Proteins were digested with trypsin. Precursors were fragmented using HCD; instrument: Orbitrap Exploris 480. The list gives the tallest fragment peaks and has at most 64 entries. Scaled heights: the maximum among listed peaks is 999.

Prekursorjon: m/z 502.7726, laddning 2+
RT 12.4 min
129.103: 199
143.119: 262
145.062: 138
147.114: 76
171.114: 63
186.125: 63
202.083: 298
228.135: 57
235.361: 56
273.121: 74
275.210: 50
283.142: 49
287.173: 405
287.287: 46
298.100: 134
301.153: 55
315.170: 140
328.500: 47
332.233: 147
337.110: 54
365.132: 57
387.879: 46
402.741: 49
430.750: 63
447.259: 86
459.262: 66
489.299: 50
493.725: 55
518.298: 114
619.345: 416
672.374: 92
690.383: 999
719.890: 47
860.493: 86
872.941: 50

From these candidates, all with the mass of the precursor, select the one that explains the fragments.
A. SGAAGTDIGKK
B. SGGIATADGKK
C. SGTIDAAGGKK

It is B, SGGIATADGKK. Totals of matched b and y ions: 7 for A, 13 for B and 7 for C.

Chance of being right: 99%
Annotated peaks: 129.103 is y1-18, 143.119 is GI-28 internal, 145.062 is b2, 147.114 is y1, 171.114 is GI internal, 186.125 is GK internal, 202.083 is b3, 228.135 is GGI internal, 275.210 is y2, 287.173 is a4, 301.153 is DGK internal, 315.170 is b4, 332.233 is y3, 430.750 is y9^2, 447.259 is y4, 459.262 is y10^2, 518.298 is y5, 619.345 is y6, 672.374 is y7-18, 690.383 is y7, 860.493 is y9